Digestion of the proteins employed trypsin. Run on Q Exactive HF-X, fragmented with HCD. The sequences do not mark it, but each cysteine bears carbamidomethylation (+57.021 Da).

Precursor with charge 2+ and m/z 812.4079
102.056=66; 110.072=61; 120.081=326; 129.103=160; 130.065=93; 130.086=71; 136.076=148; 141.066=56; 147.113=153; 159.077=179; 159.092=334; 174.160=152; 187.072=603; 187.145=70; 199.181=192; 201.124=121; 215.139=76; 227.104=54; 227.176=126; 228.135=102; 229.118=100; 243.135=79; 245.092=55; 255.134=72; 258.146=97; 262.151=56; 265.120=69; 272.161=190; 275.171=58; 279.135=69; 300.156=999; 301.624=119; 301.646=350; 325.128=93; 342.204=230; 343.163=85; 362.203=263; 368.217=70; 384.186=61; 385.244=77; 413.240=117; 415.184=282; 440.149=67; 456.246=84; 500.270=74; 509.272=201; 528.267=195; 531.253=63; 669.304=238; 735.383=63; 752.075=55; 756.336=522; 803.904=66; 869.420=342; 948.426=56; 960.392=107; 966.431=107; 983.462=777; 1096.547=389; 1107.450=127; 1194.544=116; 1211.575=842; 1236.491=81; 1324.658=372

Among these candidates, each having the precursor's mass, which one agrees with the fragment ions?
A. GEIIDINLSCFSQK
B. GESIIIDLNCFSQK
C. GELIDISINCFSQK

GEIIDINLSCFSQK, labeled A.

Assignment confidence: 99%
Assigned peaks: 300.156: b3, 1211.575: y10, 983.462: y8, 187.072: b2, 756.336: y6, 1096.547: y9, 1324.658: y11, 869.420: y7, 120.081: imm(F), 362.203: y3, 669.304: y5, 342.204: internal IID, 509.272: y4, 528.267: b5, 199.181: internal II-CO, 272.161: a3, 159.077: a2, 129.103: y1-H2O, 147.113: y1, 227.176: internal II, 201.124: internal LS, 413.240: b4, 1194.544: y10-NH3, 966.431: y8-NH3, 228.135: internal IN, 229.118: internal ID, 258.146: y2-NH3, 343.163: internal DIN, 456.246: internal IDIN, 243.135: internal EI, 385.244: a4, 215.139: internal EI-CO, 500.270: a5, 130.086: y1-NH3, 102.056: imm(E), 275.171: y2